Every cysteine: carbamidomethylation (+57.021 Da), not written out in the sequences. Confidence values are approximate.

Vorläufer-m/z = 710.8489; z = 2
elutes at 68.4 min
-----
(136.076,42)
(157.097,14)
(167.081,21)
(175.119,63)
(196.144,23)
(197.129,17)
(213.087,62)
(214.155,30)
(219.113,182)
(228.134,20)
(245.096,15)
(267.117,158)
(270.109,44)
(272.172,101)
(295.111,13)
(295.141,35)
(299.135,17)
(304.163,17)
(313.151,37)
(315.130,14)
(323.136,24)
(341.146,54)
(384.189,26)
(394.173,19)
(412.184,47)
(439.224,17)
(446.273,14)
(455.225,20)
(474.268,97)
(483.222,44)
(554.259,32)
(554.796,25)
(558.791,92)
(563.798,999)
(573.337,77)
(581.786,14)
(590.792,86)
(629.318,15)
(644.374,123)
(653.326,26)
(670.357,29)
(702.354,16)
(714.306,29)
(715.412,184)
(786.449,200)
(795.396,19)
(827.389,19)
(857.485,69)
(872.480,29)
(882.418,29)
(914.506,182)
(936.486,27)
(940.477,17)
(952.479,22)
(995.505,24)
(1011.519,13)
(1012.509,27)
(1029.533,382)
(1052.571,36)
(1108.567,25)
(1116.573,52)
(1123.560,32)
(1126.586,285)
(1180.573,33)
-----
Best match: YMPN(+0.98)GAAAAVGLER (confidence 0.99)
Mods: deamidation on N4 | Mass error: +1.1 ppm | Matched intensity: 72% | Backbone bonds with an ion: 12 of 13 | From protein: 3-oxoacyl-[acyl-carrier-protein] synthase 2 (kasB, P9WQD7) | Protein's organism: Mycobacterium tuberculosis | Order not shown by the fragments: G11-L12
Fragment ions: imm(Y) (136.08) | VG internal (157.10) | y1 (175.12) | PN(+0.98) internal (213.09) | AVG internal (228.13) | a2 (267.12) | PN(+0.98)G internal (270.11) | b2 (295.11) | y2 (304.16) | N(+0.98)GAA internal (315.13) | PN(+0.98)GA internal (341.15) | PN(+0.98)GAA internal (412.18) | y4 (474.27) | PN(+0.98)GAAA internal (483.22) | y12-H2O++ (554.80) | y12++ (563.80) | y5 (573.34) | y13++ (629.32) | y6 (644.37) | y7 (715.41) | y8 (786.45) | y9 (857.49) | y10 (914.51) | y11-H2O (1011.52) | y11-NH3 (1012.51) | y11 (1029.53) | y12-H2O (1108.57) | y12 (1126.59)

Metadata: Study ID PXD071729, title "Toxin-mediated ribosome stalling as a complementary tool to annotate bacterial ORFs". Material from Mycobacterium tuberculosis H37Rv was analysed. Proteolysis was carried out with trypsin. Mass spectrometer used: Orbitrap Eclipse.